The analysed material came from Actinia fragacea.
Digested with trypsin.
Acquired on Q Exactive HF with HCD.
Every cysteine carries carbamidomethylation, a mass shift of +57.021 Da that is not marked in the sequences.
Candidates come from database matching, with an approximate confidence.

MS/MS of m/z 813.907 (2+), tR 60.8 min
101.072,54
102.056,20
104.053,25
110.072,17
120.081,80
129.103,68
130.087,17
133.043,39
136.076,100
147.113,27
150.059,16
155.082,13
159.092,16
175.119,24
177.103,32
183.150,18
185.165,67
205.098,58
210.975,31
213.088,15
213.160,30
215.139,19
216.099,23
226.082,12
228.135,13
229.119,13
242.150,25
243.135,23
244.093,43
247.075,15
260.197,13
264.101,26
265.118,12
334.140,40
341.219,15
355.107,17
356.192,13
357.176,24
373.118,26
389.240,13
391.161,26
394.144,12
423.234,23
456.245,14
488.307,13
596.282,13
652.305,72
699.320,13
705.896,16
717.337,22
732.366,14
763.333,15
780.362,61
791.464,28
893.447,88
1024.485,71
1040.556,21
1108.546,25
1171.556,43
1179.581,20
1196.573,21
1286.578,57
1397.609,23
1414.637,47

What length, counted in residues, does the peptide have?
Residue count: 14.

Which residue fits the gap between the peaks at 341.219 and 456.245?
For a gap of 115.026, the match is aspartate (D), with residue mass 115.027.

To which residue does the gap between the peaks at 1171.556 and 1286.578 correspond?
The residue mass of aspartate (D) is 115.027, which matches the gap of 115.022.

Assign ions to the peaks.
101.072 imm(Q)
104.053 imm(M)
120.081 imm(F)
175.119 y1
185.165 a2
213.160 b2
216.099 internal QD-CO
242.150 internal IQ
244.093 internal QD
341.219 b3
356.192 internal IQGG
357.176 internal IQD
391.161 internal QDF
394.144 internal DFM
423.234 y3
456.245 b4
652.305 y6
763.333 y7-NH3
780.362 y7
893.447 y8
1024.485 y9
1171.556 y10
1286.578 y11
1397.609 y12-NH3
1414.637 y12

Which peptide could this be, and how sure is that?
VIQDFMIQGGDFTR, almost certain

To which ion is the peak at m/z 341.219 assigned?
Peak m/z 341.219 -> b3: the first 3 residues (VIQ), charge 1+.